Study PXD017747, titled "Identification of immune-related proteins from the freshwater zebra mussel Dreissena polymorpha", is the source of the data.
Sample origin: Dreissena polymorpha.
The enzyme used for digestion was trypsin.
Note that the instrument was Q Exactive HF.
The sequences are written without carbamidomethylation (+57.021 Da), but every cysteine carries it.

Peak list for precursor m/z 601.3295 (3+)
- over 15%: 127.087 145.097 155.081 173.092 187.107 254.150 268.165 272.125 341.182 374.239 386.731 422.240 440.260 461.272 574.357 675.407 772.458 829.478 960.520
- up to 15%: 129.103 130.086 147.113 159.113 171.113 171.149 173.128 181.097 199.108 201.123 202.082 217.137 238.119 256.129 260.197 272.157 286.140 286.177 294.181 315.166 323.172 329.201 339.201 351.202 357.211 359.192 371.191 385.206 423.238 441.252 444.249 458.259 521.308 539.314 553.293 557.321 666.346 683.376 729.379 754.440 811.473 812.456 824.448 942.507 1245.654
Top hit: ATVSVVGDIMGPTLSNLK
Estimated confidence: 99%
Could also be: none found
Monoisotopic mass: 1800.9655 Da
Error: +0.6 ppm
Bonds covered: 15 of 17
From protein: Alpha-2-macroglobulin (DPMN_107739, A0A9D4K7I7)
Location: 1091-1108
Species: Dreissena polymorpha
Residues whose order the peaks leave open: A1-T2, G7-D8
Peak assignments: 147.113 y1, 260.197 y2, 374.239 y3, 461.272 y4, 574.357 y5, 675.407 y6, 772.458 y7, 386.731 y7 2+, 829.478 y8, 960.520 y9, 1245.654 y12, 173.092 b2, 272.157 b3, 359.192 b4, 458.259 b5, 729.379 b8, 129.103 y1-H2O, 130.086 y1-NH3, 357.211 y3-NH3, 444.249 y4-NH3, 329.201 y6-H2O 2+, 754.440 y7-H2O, 811.473 y8-H2O, 812.456 y8-NH3, 942.507 y9-H2O, 155.081 b2-H2O, 254.150 b3-H2O, 341.182 b4-H2O, 539.314 b6-H2O, 824.448 b9-H2O, 145.097 a2, 159.113 int. VS-CO, 171.113 int. PT-CO, 173.128 int. TV-CO, 181.097 int. PT-H2O, 187.107 int. VS, 199.108 int. PT, 201.123 int. TV, 202.082 int. SN, 238.119 int. GPT-H2O, 256.129 int. GPT, 268.165 int. VSV-H2O, 272.125 int. VGD, 286.140 int. GDI, 286.177 int. VSV, 315.166 int. LSN, 371.191 int. VVGD, 385.206 int. VGDI